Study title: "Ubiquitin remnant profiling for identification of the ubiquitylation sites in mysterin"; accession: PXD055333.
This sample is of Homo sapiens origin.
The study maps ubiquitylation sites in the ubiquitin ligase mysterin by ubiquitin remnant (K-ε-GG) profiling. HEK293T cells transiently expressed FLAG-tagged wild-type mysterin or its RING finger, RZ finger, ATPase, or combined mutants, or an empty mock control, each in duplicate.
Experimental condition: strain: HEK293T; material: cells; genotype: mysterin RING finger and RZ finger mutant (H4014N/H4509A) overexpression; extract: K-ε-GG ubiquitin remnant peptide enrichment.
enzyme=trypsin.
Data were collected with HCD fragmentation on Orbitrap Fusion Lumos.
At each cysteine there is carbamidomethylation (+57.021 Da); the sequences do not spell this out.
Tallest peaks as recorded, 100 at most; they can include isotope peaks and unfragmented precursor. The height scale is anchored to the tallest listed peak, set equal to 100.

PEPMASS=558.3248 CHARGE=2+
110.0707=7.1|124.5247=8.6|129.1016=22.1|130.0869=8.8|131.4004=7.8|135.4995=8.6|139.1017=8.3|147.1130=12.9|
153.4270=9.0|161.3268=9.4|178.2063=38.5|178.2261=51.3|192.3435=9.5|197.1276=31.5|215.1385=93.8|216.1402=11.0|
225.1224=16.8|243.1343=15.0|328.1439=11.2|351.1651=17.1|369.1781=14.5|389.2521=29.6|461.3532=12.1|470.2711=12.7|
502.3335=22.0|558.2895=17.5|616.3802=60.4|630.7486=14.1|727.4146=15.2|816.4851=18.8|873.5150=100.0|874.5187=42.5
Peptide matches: {"EIGSINLK[GG]K": "very high, 99%"}
Chemical formula: C48H86N14O16
Share of listed intensity explained: 63%
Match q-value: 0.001
Observed mass: 1114.635 Da
Residues the ladder does not order: E1-I2, S4-I5
Peak labels: 129.1016 (y1-18) | 130.0869 (y1-17) | 147.1130 (y1) | 215.1385 (a2) | 216.1402 (a2 M+1) | 225.1224 (b2-18) | 243.1343 (b2) | 369.1781 (b4-18) | 389.2521 (y2) | 470.2711 (int(NLK[GG])) | 502.3335 (y3) | 616.3802 (y4) | 816.4851 (y6) | 873.5150 (y7) | 874.5187 (y7 M+1)